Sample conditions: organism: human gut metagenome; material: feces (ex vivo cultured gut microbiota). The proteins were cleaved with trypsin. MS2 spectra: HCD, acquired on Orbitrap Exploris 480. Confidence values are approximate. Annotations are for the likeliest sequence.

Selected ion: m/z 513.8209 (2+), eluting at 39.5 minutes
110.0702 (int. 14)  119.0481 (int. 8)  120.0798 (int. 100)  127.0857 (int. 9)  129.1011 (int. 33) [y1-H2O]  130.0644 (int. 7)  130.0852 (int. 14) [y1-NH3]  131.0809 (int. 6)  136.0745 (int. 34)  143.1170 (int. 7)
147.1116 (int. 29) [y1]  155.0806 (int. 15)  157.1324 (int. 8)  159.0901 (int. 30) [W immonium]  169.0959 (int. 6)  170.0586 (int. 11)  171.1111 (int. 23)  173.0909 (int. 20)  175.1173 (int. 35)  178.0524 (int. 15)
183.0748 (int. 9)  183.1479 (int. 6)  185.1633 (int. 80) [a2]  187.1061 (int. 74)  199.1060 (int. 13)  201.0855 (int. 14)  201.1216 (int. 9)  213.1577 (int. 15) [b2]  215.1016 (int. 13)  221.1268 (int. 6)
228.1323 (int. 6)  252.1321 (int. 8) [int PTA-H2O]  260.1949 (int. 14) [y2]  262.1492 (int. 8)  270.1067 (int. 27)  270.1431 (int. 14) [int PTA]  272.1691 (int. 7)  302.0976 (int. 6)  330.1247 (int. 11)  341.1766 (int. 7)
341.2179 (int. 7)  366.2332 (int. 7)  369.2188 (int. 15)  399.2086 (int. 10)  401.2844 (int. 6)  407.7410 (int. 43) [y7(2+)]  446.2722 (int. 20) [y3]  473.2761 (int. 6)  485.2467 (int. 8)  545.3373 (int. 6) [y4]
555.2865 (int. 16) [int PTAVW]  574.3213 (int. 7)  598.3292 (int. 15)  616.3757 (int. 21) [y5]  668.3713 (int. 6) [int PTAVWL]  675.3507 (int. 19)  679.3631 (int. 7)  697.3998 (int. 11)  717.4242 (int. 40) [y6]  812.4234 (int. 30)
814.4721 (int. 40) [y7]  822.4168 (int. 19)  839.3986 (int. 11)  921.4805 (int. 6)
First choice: VIPTAVWLK (prob. 99%)
Molecular formula: C51H83N11O11
Calculated mass: 1025.6274 Da
Precursor mass error: -0.1 ppm
Share of listed intensity explained: 37%
Bonds covered: 7 of 8
Precursor neutral mass: 1025.627 Da
Probable co-eluting peptide: EAFPGDVFYLHSR/3 at m/z 513.25, with y1 175.12, b2 201.09, y2 262.15, y3 399.21, y5 675.35, y6 822.42, y7 921.48